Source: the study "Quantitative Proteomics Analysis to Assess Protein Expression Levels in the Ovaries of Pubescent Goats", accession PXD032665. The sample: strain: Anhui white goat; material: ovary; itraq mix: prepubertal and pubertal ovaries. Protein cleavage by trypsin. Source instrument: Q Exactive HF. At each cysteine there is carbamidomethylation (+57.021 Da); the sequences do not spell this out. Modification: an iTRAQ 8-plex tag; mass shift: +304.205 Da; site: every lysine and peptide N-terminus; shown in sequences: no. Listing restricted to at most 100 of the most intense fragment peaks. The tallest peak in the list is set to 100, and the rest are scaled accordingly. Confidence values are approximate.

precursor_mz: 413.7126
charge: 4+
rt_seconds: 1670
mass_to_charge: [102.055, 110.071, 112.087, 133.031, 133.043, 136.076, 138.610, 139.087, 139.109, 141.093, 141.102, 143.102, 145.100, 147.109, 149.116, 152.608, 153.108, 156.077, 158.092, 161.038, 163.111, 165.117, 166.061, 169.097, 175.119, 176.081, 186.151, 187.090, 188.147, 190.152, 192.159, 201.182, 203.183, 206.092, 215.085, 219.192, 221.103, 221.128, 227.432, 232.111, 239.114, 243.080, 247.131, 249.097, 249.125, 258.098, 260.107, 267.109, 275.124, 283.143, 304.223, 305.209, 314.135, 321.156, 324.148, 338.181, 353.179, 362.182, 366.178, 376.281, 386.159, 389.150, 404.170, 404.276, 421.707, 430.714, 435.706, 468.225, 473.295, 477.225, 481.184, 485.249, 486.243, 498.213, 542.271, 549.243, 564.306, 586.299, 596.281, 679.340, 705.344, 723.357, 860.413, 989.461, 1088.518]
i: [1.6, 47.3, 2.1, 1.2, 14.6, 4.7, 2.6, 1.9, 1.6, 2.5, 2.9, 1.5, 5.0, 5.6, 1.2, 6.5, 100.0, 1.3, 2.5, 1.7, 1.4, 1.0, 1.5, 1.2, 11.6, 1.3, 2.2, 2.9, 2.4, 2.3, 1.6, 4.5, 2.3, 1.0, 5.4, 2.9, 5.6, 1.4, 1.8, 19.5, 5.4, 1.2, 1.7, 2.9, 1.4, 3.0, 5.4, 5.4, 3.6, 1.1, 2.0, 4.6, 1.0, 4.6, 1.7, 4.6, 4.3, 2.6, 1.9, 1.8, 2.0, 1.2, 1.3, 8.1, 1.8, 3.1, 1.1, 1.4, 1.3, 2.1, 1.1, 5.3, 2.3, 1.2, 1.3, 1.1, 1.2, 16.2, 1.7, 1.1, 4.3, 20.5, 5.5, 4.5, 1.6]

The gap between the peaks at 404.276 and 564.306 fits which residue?
The spacing of 160.030 matches cysteine (C) with carbamidomethylation, whose residue mass is 160.031.

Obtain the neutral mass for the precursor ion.
First m/z − 1.00728, then × 4: 1650.821 Da.

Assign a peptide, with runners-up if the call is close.
VCVEHHTFYR
Conf.: 0.99
Could also be: n/a

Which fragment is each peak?
102.055 is imm E | 110.071 is imm H | 112.087 is imm R-NH3 | 133.043 is imm C(cam) | 136.076 is imm Y | 158.092 is y(1)-NH3 | 175.119 is y(1) | 321.156 is y(2)-NH3 | 338.181 is y(2) | 353.179 is y(5)-H2O++ | 362.182 is y(5)++ | 366.178 is int(VEH) | 376.281 is a(1) | 386.159 is int(EHH-H2O) | 389.150 is int(CVE) | 404.170 is int(EHH) | 404.276 is b(1) | 421.707 is y(6)-H2O++ | 430.714 is y(6)++ | 468.225 is y(3)-NH3 | 485.249 is y(3) | 549.243 is int(HTFY) | 564.306 is b(2) | 586.299 is y(4) | 705.344 is y(5)-H2O | 723.357 is y(5) | 860.413 is y(6) | 989.461 is y(7) | 1088.518 is y(8)

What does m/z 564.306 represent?
Ion: b(2). m/z: 564.306. Corresponds to the first 2 residues (VC), charge 1+.

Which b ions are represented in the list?
b1 and b2.

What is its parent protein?
Protein 4.1 (A0A8C2QVP7), residues 475 to 484 (other genes whose proteins hold it: 10).

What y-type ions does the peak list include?
y1, y2, y3, y4, y5, y6, y7 and y8.